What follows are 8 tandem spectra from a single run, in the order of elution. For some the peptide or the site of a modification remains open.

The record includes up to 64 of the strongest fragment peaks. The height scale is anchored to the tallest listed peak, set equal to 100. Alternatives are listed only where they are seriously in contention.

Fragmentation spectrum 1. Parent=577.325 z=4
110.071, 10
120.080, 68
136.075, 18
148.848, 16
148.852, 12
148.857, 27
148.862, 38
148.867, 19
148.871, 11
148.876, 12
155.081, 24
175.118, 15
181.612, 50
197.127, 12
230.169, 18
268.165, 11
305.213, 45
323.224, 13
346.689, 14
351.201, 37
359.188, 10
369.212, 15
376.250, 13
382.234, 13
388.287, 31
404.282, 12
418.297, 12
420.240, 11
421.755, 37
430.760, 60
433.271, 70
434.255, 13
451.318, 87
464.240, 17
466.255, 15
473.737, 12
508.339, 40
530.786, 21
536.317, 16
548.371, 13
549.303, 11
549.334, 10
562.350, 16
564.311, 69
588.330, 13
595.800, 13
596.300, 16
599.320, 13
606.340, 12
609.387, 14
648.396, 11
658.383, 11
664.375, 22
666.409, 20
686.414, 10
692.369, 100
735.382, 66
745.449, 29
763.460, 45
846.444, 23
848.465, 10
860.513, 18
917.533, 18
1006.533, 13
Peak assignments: 451.32 (y1); 508.34 (y2); 609.39 (y3); 666.41 (y4); 763.46 (y5); 382.23 (y5 2+); 860.51 (y6); 430.76 (y6 2+); 917.53 (y7); 376.25 (b1); 433.27 (b2); 564.31 (b3); 692.37 (b4); 846.44 (b6); 648.40 (y4-H2O); 745.45 (y5-H2O); 421.76 (y6-H2O 2+); 549.33 (y9-H2O 2+); 536.32 (a3); 664.38 (a4); 155.08 (internal PG); 268.17 (internal PGL); 351.20 (internal VGPP); 369.21 (internal PGLT); 599.32 (internal PGLTMV); 305.21 (whole tag)
Best match: (+304.21)-AGMQPGLTMVVGPPGTGK(+304.21) - 0.99
Monoisotopic mass: 2305.2783 Da
Share of listed intensity explained: 55%
Bonds covered: 12 of 17
From protein: RNA helicase aquarius (AQR, O60306)
Species: Homo sapiens
Observed mass: 2305.271 Da

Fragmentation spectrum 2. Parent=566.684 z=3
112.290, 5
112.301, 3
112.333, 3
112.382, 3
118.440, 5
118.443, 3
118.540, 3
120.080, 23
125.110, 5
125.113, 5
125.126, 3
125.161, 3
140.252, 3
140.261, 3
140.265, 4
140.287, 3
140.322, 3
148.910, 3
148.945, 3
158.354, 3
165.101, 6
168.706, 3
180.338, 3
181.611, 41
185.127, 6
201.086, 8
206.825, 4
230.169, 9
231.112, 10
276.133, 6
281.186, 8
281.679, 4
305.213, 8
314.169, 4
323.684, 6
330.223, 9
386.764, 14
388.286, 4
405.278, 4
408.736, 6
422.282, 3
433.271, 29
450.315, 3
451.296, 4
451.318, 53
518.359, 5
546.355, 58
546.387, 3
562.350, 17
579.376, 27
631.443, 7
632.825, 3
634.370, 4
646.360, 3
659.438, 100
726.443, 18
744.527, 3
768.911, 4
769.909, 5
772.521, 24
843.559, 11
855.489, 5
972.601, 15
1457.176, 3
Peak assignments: 451.32 (y1); 579.38 (y2); 726.44 (y3); 855.49 (y4); 433.27 (b1); 546.36 (b2); 659.44 (b3); 772.52 (b4); 843.56 (b5); 972.60 (b6); 562.35 (y2-NH3); 281.68 (y2-NH3 2+); 405.28 (a1); 518.36 (a2); 631.44 (a3); 744.53 (a4); 185.13 (internal IA); 201.09 (internal AE); 276.13 (internal FQ); 314.17 (internal IAE); 120.08 (imm(F)); 305.21 (whole tag)
Best match: (+304.21)-QLLIAEFQK(+304.21) - 0.99
Monoisotopic mass: 1697.0373 Da
Share of listed intensity explained: 66%
Bonds covered: 8 of 8
From protein: Histone deacetylase 9 (HDAC9, Q9UKV0)
Species: Homo sapiens
Observed mass: 1697.030 Da

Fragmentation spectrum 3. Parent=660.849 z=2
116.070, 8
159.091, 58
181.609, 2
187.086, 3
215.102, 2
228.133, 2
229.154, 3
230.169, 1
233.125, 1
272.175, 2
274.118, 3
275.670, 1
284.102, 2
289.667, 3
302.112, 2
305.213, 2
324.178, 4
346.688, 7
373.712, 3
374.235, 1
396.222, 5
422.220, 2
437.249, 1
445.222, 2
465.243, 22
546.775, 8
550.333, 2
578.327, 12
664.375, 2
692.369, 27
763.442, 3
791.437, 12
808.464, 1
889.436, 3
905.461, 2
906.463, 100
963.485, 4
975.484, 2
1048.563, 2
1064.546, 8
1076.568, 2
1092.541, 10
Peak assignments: 116.07 (y1); 229.15 (y2); 465.24 (b1); 578.33 (b2); 692.37 (b3); 791.44 (b4); 906.46 (b5); 1092.54 (b6); 889.44 (b5-NH3); 437.25 (a1); 550.33 (a2); 664.38 (a3); 763.44 (a4); 1064.55 (a6); 215.10 (internal VD); 228.13 (internal LN); 274.12 (internal DW-CO); 302.11 (internal DW); 159.09 (imm(W)); 305.21 (whole tag)
Best match: (+304.21)-C(+57.02)LNVDWIP - 0.99
Monoisotopic mass: 1319.6868 Da
Share of listed intensity explained: 83%
Bonds covered: 7 of 7
From protein: Prolyl endopeptidase (PREP, P48147)
Species: Homo sapiens
Observed mass: 1319.683 Da

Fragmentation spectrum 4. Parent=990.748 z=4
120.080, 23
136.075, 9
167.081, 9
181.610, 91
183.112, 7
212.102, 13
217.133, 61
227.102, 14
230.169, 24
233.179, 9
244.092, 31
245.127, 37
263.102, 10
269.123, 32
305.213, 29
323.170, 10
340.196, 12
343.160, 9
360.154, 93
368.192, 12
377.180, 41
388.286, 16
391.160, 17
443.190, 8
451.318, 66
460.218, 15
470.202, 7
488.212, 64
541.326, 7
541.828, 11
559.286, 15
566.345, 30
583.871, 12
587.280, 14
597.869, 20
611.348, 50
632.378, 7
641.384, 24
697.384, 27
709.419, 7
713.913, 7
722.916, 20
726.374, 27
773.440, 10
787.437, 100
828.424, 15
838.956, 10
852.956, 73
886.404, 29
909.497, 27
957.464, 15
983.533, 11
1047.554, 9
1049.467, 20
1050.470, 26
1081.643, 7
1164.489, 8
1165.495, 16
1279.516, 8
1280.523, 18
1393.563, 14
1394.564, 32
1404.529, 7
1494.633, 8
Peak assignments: 451.32 (y1); 566.35 (y2); 697.38 (y3); 1081.64 (b4); 541.33 (b4 2+); 597.87 (b5 2+); 641.38 (b6 2+); 722.92 (b7 2+); 787.44 (b8 2+); 852.96 (b9 2+); 909.50 (b10 2+); 1047.55 (b12 2+); 632.38 (b6-H2O 2+); 713.91 (b7-H2O 2+); 269.12 (internal PNG); 368.19 (internal PNGV); 120.08 (imm(F)); 136.08 (imm(Y)); 305.21 (whole tag)
Best match: (+304.21)-K(+304.21)TENISYEMLFEPEPNGVNSVEM(+15.99)MDK(+304.21) - 0.35 / (+304.21)-K(+304.21)TENISYEMLFEP(+15.99)EPNGVNSVEMMDK(+304.21) - 0.20 / (+304.21)-K(+304.21)TENISYEMLFEPEP(+15.99)NGVNSVEMMDK(+304.21) - 0.20 / (+304.21)-K(+304.21)TENISYEM(+15.99)LFEPEPNGVNSVEMMDK(+304.21) - 0.10
Localization is not certain.
From protein: Pleckstrin homology domain-containing family A member 5 (PLEKHA5, Q9HAU0)
Species: Homo sapiens
Observed mass: 3958.963 Da

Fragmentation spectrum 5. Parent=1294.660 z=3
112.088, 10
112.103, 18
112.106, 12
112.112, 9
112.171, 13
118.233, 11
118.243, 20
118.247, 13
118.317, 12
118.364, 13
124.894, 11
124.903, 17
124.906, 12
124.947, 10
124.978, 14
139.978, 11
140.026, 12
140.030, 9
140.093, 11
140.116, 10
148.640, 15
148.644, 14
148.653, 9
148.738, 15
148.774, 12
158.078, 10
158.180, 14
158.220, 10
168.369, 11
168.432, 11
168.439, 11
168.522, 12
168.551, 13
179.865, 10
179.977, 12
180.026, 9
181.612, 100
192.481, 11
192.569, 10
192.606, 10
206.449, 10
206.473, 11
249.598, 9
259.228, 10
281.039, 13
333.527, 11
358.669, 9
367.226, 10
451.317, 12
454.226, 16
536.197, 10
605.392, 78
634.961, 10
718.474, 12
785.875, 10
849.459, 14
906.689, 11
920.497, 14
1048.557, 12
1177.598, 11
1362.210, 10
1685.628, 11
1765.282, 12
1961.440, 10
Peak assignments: 451.32 (y1); 605.39 (y3); 718.47 (y4); 849.46 (b5); 920.50 (b6); 1048.56 (b7); 1177.60 (b8)
Best match: (+304.21)-TNETVAQEAYESEVQPLDQVAAEEVELPGK(+304.21) - 0.60
Observed mass: 3880.958 Da

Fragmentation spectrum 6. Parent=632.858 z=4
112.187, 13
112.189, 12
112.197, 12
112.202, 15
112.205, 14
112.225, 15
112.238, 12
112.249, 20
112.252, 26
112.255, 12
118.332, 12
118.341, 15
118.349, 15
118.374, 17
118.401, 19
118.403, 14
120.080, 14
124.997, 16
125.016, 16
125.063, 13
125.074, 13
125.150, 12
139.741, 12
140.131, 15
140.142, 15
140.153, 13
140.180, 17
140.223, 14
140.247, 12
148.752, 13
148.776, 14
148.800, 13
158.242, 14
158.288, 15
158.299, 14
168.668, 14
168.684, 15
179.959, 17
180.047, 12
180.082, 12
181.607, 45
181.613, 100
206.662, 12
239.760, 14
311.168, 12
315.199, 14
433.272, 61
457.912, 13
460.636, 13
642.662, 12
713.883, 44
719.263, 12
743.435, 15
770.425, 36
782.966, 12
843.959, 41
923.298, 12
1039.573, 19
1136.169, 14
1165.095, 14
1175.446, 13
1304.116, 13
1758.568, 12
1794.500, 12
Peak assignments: 1039.57 (y9); 713.88 (y13 2+); 770.43 (y14 2+); 843.96 (y15 2+); 433.27 (b1); 743.44 (b4); 311.17 (internal PVN); 120.08 (imm(F))
Best match: (+304.21)-QPVNVFLSSGRPPSVEELLR - 0.90
Monoisotopic mass: 2527.4083 Da
Share of listed intensity explained: 21%
Bonds covered: 6 of 19
From protein: NHS-like protein 2 (NHSL2, Q5HYW2)
Species: Homo sapiens
Observed mass: 2527.403 Da

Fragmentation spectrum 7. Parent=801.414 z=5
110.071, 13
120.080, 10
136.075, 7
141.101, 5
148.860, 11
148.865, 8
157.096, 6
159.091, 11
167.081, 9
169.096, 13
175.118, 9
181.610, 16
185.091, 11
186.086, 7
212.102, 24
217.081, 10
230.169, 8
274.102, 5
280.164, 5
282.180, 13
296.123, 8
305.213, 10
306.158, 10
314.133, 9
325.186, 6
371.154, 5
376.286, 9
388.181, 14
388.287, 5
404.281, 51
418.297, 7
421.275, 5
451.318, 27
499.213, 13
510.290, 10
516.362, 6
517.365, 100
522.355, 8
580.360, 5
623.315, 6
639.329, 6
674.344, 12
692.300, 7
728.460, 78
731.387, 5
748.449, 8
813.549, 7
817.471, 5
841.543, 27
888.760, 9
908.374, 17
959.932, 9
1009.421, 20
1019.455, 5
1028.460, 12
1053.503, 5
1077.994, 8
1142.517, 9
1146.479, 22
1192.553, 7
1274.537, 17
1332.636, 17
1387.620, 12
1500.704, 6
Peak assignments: 175.12 (y1); 306.16 (y2); 692.30 (y5); 908.37 (y7); 1009.42 (y8); 1146.48 (y9); 1274.54 (y10); 1387.62 (y11); 1500.70 (y12); 959.93 (y16 2+); 1028.46 (y17 2+); 1077.99 (y18 2+); 1142.52 (y19 2+); 1332.64 (y23 2+); 888.76 (y23 3+); 404.28 (b1); 517.37 (b2); 728.46 (b4); 841.54 (b5); 1019.46 (y17-H2O 2+); 376.29 (a1); 813.55 (a5); 141.10 (internal PA-CO); 157.10 (internal PS-CO); 167.08 (internal PS-H2O); 169.10 (internal PA); 185.09 (internal PS); 186.09 (internal GQ); 212.10 (internal PN); 217.08 (internal SE); 274.10 (internal SEG); 282.18 (internal PAL); 296.12 (internal PSE-H2O); 314.13 (internal PSE); 325.19 (internal IPN); 371.15 (internal PSEG); 499.21 (internal PSEGQ); 510.29 (internal PALVE); 110.07 (imm(H)); 305.21 (whole tag)
Best match: (+304.21)-VIPNLPSEGQPALVEVHSMEALLQHTSEQEEMR - 0.90
Monoisotopic mass: 4002.0151 Da
Share of listed intensity explained: 76%
Bonds covered: 18 of 32
From protein: Protein transport protein Sec16A (SEC16A, O15027)
Species: Homo sapiens
Observed mass: 4002.034 Da

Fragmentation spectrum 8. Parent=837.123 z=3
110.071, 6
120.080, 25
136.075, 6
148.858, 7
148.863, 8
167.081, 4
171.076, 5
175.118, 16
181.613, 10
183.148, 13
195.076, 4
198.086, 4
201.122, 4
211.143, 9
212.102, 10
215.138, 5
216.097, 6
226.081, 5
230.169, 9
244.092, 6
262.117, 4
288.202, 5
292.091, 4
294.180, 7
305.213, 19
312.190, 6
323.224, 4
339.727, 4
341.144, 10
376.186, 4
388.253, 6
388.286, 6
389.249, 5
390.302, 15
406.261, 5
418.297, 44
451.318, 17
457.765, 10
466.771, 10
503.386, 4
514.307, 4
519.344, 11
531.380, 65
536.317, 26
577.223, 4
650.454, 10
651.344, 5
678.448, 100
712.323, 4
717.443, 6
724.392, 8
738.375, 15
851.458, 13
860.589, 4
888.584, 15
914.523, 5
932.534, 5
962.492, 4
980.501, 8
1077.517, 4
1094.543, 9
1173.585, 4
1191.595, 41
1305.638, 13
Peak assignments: 175.12 (y1); 288.20 (y2); 389.25 (y3); 536.32 (y4); 651.34 (y5); 738.38 (y6); 851.46 (y7); 980.50 (y8); 1094.54 (y9); 1191.60 (y10); 1305.64 (y11); 418.30 (b1); 531.38 (b2); 678.45 (b3); 888.58 (b5); 962.49 (y8-H2O); 1077.52 (y9-NH3); 1173.59 (y10-H2O); 390.30 (a1); 503.39 (a2); 650.45 (a3); 860.59 (a5); 183.15 (internal PI-CO); 198.09 (internal SQ-H2O); 201.12 (internal LS); 211.14 (internal PI); 212.10 (internal NP); 215.14 (internal IT); 216.10 (internal SQ); 226.08 (internal NE-H2O); 244.09 (internal NE); 294.18 (internal PIT-H2O); 312.19 (internal PIT); 341.14 (internal PNE); 120.08 (imm(F)); 305.21 (whole tag)
Best match: (+304.21)-LIFPITSQNPNELSDFTLR - 0.99
Monoisotopic mass: 2508.3549 Da
Share of listed intensity explained: 76%
Bonds covered: 15 of 18
From protein: SH3 domain-binding protein 4 (SH3BP4, Q9P0V3)
Species: Homo sapiens
Observed mass: 2508.347 Da

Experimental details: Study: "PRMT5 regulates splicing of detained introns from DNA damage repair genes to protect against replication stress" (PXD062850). The sample was prepared from Homo sapiens. Urea lysis, reduction and alkylation, chloroform-methanol precipitation, LysC/trypsin digestion, TMT labelling, basic pH reversed-phase fractionation (96 concatenated to 24, 12 analysed), LC-MS/MS on Orbitrap Eclipse. Conditions of this sample: material: Merkel cell carcinoma cells. The proteins had been digested by trypsin. Which instrument and fragmentation? Orbitrap Eclipse and HCD.